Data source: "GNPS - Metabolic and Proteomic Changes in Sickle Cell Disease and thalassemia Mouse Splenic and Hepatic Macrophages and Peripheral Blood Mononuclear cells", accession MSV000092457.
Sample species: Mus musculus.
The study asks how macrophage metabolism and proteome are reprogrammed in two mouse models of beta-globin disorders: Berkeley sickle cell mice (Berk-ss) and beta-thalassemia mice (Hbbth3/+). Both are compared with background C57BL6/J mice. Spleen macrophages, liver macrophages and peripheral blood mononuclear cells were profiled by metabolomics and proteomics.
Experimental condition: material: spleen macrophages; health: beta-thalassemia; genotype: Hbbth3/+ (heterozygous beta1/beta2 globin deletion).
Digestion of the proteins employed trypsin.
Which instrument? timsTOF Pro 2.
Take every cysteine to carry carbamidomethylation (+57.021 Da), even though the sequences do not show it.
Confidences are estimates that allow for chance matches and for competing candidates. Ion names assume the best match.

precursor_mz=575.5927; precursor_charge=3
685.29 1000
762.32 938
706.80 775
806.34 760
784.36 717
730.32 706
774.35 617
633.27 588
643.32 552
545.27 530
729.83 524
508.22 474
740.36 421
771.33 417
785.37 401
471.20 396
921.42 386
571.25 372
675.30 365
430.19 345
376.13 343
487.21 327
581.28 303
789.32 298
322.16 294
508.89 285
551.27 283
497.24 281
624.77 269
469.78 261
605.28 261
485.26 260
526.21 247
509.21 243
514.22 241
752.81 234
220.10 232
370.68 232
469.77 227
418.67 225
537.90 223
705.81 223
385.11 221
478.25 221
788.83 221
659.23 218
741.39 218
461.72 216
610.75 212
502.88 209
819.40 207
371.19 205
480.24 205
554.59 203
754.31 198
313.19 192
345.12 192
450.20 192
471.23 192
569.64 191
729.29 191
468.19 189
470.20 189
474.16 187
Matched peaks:
ion	m/z
y3 +CYK	470.20
y4 +T	571.25
y5 +N	685.29
y6 +V	784.36
y7 +H	921.42
y11++	633.27
y12++ +M[Oxidation]	706.80
y13+++ +Q	514.22
y14++ +A	806.34
b3 +IAQ	313.19
b9++	471.20
y11-NH3++	624.77
y13-NH3++	762.32
y14-CH4SO++	774.35
int. NTC	376.13
Possible peptides: {"IAQM[Oxidation]GSEAHVNTCYK": "very high, 99%"}
Chemical formula: C71H113N21O25S2; Calculated monoisotopic mass: 1723.7658 Da; Error: -5.5 ppm; Explained intensity: 36%; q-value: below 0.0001; Source protein: MOB kinase activator 3A (Mob3a, Q8BSU7); Species: Mus musculus; Stretches of unproven order: G5-A8, C13-K15